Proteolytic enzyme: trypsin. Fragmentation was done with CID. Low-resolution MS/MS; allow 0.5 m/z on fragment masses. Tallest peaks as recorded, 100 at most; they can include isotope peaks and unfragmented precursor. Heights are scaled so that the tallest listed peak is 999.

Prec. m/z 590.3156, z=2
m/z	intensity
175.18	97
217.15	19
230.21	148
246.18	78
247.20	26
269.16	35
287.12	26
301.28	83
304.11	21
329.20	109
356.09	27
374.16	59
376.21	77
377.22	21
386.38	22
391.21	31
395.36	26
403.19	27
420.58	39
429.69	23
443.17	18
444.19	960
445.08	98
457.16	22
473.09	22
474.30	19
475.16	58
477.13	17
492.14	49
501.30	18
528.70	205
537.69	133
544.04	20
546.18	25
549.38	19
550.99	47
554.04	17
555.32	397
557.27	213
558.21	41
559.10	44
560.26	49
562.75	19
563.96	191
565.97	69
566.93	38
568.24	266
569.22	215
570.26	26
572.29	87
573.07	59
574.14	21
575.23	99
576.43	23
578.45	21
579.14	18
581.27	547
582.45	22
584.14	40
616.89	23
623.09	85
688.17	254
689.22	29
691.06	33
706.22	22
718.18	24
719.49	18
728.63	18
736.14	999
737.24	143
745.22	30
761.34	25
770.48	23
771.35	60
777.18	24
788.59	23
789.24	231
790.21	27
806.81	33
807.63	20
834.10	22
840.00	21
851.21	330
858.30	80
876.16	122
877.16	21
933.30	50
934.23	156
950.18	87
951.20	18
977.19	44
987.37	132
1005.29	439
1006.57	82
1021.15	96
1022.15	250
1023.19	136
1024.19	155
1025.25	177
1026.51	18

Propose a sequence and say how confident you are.
(tmt)-VDLMTSER
Certainty: 0.99

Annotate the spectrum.
- 304.11: y2
- 492.14: y4
- 623.09: y5
- 736.14: y6
- 851.21: y7
- 329.20: b1
- 444.19: b2
- 557.27: b3
- 688.17: b4
- 789.24: b5
- 876.16: b6
- 1005.29: b7
- 718.18: y6-H2O
- 771.35: b5-H2O
- 858.30: b6-H2O
- 987.37: b7-H2O
- 581.27: precursor-H2O^2
- 445.08: b2 iso1
- 558.21: b3 iso1
- 689.22: b4 iso1
- 737.24: y6 iso1
- 790.21: b5 iso1
- 877.16: b6 iso1